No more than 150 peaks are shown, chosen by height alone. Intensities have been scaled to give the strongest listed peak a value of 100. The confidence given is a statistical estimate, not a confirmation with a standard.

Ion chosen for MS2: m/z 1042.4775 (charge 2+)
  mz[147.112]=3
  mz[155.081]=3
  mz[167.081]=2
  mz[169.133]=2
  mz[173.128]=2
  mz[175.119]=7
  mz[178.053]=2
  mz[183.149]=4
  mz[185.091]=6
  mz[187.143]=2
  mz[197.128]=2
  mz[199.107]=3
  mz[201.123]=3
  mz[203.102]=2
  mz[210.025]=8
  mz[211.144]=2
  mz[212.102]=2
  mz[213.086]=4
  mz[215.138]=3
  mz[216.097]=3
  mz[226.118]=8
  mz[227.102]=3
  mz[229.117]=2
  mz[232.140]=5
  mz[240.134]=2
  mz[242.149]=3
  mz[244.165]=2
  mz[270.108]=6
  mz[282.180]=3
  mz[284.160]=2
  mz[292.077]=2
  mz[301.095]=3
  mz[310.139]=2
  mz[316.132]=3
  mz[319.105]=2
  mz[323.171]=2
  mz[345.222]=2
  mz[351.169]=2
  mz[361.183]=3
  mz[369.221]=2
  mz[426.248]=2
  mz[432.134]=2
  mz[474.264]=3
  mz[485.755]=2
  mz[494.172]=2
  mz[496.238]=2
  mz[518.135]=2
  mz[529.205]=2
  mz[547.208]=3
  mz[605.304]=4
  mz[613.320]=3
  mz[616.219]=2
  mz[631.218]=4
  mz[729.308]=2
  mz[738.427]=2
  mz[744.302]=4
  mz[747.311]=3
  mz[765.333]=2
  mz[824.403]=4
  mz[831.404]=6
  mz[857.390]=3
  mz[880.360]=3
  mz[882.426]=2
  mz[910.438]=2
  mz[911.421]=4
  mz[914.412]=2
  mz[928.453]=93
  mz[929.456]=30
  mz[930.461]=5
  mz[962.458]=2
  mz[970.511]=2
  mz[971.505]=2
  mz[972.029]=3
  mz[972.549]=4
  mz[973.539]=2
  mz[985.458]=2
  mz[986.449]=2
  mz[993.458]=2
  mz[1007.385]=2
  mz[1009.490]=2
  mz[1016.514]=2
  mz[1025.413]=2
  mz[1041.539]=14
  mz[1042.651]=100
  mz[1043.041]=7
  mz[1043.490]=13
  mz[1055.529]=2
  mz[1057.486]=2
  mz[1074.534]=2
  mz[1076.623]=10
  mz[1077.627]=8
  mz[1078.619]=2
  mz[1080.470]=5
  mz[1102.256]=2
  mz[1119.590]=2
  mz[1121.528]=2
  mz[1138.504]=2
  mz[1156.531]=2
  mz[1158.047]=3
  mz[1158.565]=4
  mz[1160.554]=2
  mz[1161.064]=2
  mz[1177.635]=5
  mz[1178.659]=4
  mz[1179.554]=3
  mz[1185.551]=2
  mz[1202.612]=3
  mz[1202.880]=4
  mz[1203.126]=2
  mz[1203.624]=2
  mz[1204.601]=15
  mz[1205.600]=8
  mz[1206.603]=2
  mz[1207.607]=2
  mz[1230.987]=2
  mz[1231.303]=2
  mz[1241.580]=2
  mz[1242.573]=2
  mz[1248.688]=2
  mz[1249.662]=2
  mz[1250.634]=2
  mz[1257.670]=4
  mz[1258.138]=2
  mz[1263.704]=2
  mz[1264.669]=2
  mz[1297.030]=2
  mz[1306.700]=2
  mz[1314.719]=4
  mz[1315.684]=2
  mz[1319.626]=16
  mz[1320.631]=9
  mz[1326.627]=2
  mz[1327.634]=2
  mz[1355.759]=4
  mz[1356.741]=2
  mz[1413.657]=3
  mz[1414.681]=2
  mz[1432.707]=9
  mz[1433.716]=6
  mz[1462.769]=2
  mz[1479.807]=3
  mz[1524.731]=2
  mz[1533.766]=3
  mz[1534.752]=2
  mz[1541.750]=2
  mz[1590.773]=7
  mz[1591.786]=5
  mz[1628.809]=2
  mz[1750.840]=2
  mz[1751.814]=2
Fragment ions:
175.119  y1 +R
232.140  y2 +G
361.183  y3 +E
474.264  y4 +I
605.304  y5 +M
831.404  y7 +PE
928.453  y8 +P
1204.601  y10 +YL
1319.626  y11 +D
1432.707  y12 +L
1533.766  y13 +T
1590.773  y14 +G
1750.840  y15 +C(+57.02)
203.102  b2 +TT
494.172  b4 +MC(+57.02)
765.333  b7 +GTL
880.360  b8 +D
910.438  y8-18
911.421  y8-17
1414.681  y12-18
185.091  b2-18
316.132  b3-18
747.311  b7-18
1025.413  b9-18
1138.504  b10-18
183.149  LP-28 internal
187.143  TL-28 internal
197.128  TL-18 internal
199.107  PE-28 internal
201.123  LD-28 internal
211.144  LP internal
215.138  TL internal
227.102  PE internal
229.117  LD internal
292.077  MC(+57.02) internal
301.095  C(+57.02)GT-18 internal
319.105  C(+57.02)GT internal
929.456  y8 13C
930.461  y8 13C2
1205.600  y10 13C
1206.603  y10 13C2
1207.607  y10 13C3
1320.631  y11 13C
1433.716  y12 13C
1534.752  y13 13C
1591.786  y14 13C
Assignment: TTMC(+57.02)GTLDYLPPEMIEGR (prob. 99%)
Molecular formula: C88H142N22O30S3 | Calculated mass: 2082.9424 Da | Precursor mass error: -1.0 ppm | Source protein: Aurora kinase A (Aurka, P97477) | Position in protein: 278-295

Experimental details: Sample from Mus musculus. Sample details: strain: E14TG2a embryonic stem cells; material: nuclear extract; genotype: control (no tagged E2F6); treatment: anti-HA immunoprecipitation. Instrument = Q Exactive Plus.